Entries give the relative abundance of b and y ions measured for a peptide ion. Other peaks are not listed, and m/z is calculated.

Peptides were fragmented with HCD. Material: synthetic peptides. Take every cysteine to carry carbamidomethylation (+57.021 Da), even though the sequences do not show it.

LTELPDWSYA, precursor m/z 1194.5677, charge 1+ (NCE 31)
215.1390 39 b2
253.1183 26 y2
340.1503 8 y3
344.1816 100 b3
457.2657 19 b4
526.2296 19 y4
738.3093 85 y6
851.3934 15 y7
855.4247 5 b7
942.4567 4 b8

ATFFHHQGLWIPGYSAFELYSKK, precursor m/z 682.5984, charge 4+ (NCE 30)
147.1128 8 y1
173.0921 7 b2
275.2078 4 y2
319.6972 2 y5^2+
362.2398 8 y3
435.2063 3 b7^2+
457.7527 8 y7^2+
463.7170 9 b8^2+
463.9065 8 y12^3+
493.2713 5 y8^2+
520.2590 18 b9^2+
525.3031 14 y4
536.7873 6 y9^2+
604.2878 7 b5
605.2985 4 b16^3+
613.2987 35 b10^2+
618.3190 5 y10^2+
620.3295 3 y16^3+
638.3872 17 y5
646.8297 7 y11^2+
669.8408 32 b11^2+
695.3561 100 y12^2+
741.3467 6 b6
746.8779 12 b13^2+
751.8981 11 y13^2+
754.3882 4 y19^3+
767.4298 21 y6
803.4111 5 y20^3+
828.4095 6 b14^2+
844.9377 3 y14^2+
852.4338 7 y21^3+
871.9255 4 b15^2+
901.4798 2 y15^2+
907.4441 5 b16^2+
914.4982 21 y7
926.4268 3 b8
929.9905 2 y16^2+
985.5353 12 y8
1039.5109 9 b9
1072.5674 13 y9
1225.5901 5 b10
1235.6306 2 y10
1292.6521 5 y11
1338.6742 18 b11
1389.7048 15 y12

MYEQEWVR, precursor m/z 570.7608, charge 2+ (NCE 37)
175.1190 100 y1
274.1874 14 y2
295.1111 13 b2
460.2667 26 y3
589.3093 26 y4
717.3679 56 y5
846.4105 86 y6
1009.4738 46 y7

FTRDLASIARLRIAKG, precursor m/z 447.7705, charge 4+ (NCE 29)
204.1343 2 y2
249.1234 1 b2
260.6294 8 b4^2+
317.1714 3 b5^2+
333.2258 1 y9^3+
352.6899 1 b6^2+
362.2365 5 y10^3+
385.9155 6 y11^3+
388.2554 2 y4
405.2245 1 b3
423.6102 5 y12^3+
442.7931 6 y8^2+
467.6089 1 b12^3+
499.3351 8 y9^2+
513.9863 13 y14^3+
520.2514 18 b4
528.9826 7 b14^3+
542.8511 62 y10^2+
547.6688 100 y15^3+
566.3171 1 b10^2+
571.6809 12 b15^3+
578.3697 31 y11^2+
633.3355 13 b5
634.9117 3 y12^2+
657.4406 1 y6
692.4252 3 y13^2+
704.3726 3 b6
791.4046 2 b7

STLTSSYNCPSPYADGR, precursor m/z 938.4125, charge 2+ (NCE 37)
175.1190 10 y1
189.0870 19 b2
232.1404 100 y2
302.1711 5 b3
347.1674 18 y3
403.2187 10 b4
418.2045 14 y4
431.7063 1 y8^2+
490.2508 1 b5
511.7216 1 y9^2+
581.2678 4 y5
678.3206 38 y6
765.3526 11 y7
862.4053 94 y8
1014.4197 1 b9
1022.4360 30 y9
1136.4789 33 y10
1299.5422 19 y11
1386.5743 18 y12
1473.6063 21 y13
1574.6541 9 y14
1687.7380 1 y15

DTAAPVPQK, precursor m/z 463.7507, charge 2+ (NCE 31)
147.1128 30 y1
217.0819 17 b2
275.1714 25 y2
284.6763 11 y5^2+
288.1190 21 b3
359.1561 9 b4
372.2242 100 y3
456.2089 3 b5
555.2773 3 b6
568.3453 51 y5
639.3824 19 y6
652.3301 7 b7
710.4196 24 y7

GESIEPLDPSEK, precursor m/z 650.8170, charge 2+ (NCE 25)
147.1128 1 y1
187.0713 10 b2
274.1034 14 b3
276.1554 1 y2
363.1874 1 y3
387.1874 6 b4
393.2056 6 y7^2+
457.7269 2 y8^2+
460.2402 29 y4
514.2689 1 y9^2+
516.2300 9 b5
557.7850 3 y10^2+
575.2672 5 y5
613.2828 1 b6
688.3512 2 y6
726.3668 1 b7
785.4039 100 y7
841.3938 2 b8
914.4465 45 y8
1027.5306 6 y9
1114.5626 8 y10

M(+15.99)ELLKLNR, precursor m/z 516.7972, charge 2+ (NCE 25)
175.1190 19 y1
265.6741 2 y4^2+
277.0853 64 b2
289.1619 25 y2
322.2161 3 y5^2+
378.7581 40 y6^2+
390.1693 100 b3
402.2459 72 y3
443.2794 12 y7^2+
503.2534 24 b4
530.3409 97 y4
631.3484 3 b5
643.4250 90 y5
744.4324 5 b6
756.5090 57 y6
858.4753 4 b7
885.5516 10 y7